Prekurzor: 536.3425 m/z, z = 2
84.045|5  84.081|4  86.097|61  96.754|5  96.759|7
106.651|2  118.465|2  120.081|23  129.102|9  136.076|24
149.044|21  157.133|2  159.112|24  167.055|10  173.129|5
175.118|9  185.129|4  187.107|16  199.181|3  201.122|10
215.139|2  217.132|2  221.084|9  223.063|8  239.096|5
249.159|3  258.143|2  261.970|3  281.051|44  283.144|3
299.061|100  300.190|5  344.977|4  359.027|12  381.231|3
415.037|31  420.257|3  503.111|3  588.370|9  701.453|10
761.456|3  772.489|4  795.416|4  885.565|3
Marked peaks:
- immonium K-NH3, 84.081
- immonium L/I, 86.097
- y1-H2O, 129.102
- a2, 159.112
- b2, 187.107
- y2-NH3, 201.122
- internal LGS, 258.143
- b3, 300.190
- y6, 588.370
- y7, 701.453
- y8, 772.489
- y9, 885.565
Assignment: SVLALGSLLAK
Match probability: 0.90
Calculated monoisotopic mass: 1070.6699 Da; Mass error: +0.5 ppm; Source protein: PCI domain-containing protein (TRIADDRAFT_59787, B3S6F5); Order not fixed by the main ion series: S1-V2, G6-K11

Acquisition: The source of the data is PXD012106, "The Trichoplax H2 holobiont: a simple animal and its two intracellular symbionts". The material is from Trichoplax sp. H2. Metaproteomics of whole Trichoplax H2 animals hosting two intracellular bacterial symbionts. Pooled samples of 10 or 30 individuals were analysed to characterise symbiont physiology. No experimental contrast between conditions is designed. Sample details: material: whole animals. Protease for the digest: trypsin. Recorded with HCD fragmentation (instrument: Q Exactive).